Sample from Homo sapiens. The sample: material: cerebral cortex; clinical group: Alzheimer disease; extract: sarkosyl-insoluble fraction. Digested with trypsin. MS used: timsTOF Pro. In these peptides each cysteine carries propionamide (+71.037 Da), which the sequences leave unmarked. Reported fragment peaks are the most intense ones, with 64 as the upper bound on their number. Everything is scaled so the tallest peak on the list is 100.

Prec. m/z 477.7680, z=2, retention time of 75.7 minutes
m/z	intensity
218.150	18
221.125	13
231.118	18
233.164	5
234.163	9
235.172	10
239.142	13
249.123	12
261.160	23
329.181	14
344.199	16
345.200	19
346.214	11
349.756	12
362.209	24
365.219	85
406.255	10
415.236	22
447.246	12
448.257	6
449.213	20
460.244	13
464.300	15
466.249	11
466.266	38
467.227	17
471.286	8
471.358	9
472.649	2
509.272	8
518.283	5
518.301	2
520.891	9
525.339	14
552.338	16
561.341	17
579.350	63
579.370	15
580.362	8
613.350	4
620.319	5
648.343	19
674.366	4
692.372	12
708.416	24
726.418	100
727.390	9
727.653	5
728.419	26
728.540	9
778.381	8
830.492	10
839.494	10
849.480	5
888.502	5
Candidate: DLFLTFAK
Match probability: 99%
Calculated monoisotopic mass: 953.5222 Da
Precursor error: -0.8 ppm
Share of listed intensity explained: 46%
Bond coverage: 5 of 7
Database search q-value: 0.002
Source protein: Spectrin alpha chain, non-erythrocytic 1 (SPTAN1, Q13813)
Position in protein: 2091-2098
Observed mass: 953.521 Da
Residues whose order the peaks leave open: D1-L2, A7-K8
Annotated peaks: 726.418 y6+, 365.219 y3+, 579.350 y5+, 466.266 y4+, 362.209 FLT internal, 261.160 LF internal, 218.150 y2+, 561.341 y5-H2O+, 344.199 FLT-H2O internal, 249.123 TF internal, 509.272 FLTF internal, 448.257 y4-H2O+, 233.164 LF-CO internal